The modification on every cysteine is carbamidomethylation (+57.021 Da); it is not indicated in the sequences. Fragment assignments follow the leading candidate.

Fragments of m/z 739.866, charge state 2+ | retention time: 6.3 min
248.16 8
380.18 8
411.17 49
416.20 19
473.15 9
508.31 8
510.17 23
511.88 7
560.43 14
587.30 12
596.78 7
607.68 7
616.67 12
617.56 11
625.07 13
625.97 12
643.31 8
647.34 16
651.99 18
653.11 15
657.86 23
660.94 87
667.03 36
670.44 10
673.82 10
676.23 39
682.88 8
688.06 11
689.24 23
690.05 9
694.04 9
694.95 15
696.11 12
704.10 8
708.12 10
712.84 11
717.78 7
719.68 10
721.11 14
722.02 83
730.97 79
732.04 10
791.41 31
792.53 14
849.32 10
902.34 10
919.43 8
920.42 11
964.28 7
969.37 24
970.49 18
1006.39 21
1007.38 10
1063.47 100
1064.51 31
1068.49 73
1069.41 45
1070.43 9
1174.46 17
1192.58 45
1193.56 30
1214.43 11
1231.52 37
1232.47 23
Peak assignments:
ion	m/z
y2	248.16
y3	411.17
y4	510.17
y5	647.34
y7	791.41
y8	919.43
y9	1006.39
y10	1063.47
y11	1192.58
y11++	596.78
y12++	660.94
b4	416.20
b5	473.15
b10	969.37
b11	1068.49
b12	1231.52
b13++	667.03
y11-H2O	1174.46
b12-NH3	1214.43
precursor-H2O++	730.97
y7 isotope	792.53
b10 isotope	970.49
y9 isotope	1007.38
y10 isotope	1064.51
b11 isotope	1069.41
y11 isotope	1193.56
b12 isotope	1232.47
Leading candidate: SAKEGSQGSHVYTK
Probability: 99%
Modified residues: none; Calculated monoisotopic mass: 1477.7161 Da; Bond coverage: 11 of 13; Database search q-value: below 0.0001; Protein: Alpha-2-macroglobulin (A2M, Q7SIH1); Precursor neutral mass: 1477.717 Da

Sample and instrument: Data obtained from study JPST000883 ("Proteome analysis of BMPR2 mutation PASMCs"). The sample was prepared from Mus musculus. Sample conditions: material: pulmonary artery smooth muscle cells; genotype: BMPR2 mutant, PERK conditional knockout; treatment: hypoxia. Protease: trypsin. What were the spectra measured on? Orbitrap Fusion ETD. The fragment scans are low resolution (about ±0.5 m/z).